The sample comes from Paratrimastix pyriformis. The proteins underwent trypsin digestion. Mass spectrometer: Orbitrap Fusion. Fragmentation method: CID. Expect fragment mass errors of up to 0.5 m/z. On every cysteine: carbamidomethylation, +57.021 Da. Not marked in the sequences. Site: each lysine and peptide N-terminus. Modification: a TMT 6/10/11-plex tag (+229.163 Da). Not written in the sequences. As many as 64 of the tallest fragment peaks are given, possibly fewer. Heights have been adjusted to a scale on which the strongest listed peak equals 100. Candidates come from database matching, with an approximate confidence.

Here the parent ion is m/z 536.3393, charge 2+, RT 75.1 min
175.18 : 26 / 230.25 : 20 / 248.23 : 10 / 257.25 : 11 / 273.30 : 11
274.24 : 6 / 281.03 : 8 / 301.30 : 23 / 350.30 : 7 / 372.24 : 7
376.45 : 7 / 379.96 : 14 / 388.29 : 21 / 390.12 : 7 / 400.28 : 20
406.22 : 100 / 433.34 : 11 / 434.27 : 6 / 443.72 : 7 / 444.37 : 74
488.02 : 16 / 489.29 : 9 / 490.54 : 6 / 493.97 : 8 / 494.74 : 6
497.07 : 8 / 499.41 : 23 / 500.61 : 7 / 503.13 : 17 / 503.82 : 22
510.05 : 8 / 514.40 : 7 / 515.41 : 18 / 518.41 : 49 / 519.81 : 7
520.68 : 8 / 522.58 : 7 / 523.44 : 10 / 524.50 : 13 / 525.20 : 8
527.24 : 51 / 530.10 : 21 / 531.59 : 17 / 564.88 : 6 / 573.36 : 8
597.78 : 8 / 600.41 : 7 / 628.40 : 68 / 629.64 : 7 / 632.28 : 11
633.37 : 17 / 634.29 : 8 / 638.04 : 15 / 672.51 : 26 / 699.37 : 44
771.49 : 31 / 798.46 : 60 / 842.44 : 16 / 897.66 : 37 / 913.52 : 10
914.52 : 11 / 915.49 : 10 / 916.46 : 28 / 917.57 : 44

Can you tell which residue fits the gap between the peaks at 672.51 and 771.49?
Gap: 98.98 | Match: valine (V) | Residue mass: 99.07

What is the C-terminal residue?
Arginine (R)

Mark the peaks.
ion	m/z
y4	444.37
b4	628.40
b6	798.46
prec-H2O(2+)	527.24
b5	699.37
b7	897.66
y7	771.49
y1	175.18
y6	672.51
b1	301.30
b3	499.41
b2	400.28
a1	273.30
y2-NH3	257.25
y5	573.36
a4	600.41
a2	372.24
b3+i	500.61
y2	274.24

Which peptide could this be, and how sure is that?
AVVEAVVR
Probability correct: 99%

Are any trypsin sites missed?
Missed sites: 0.

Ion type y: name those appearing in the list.
y1, y2, y4, y5, y6 and y7.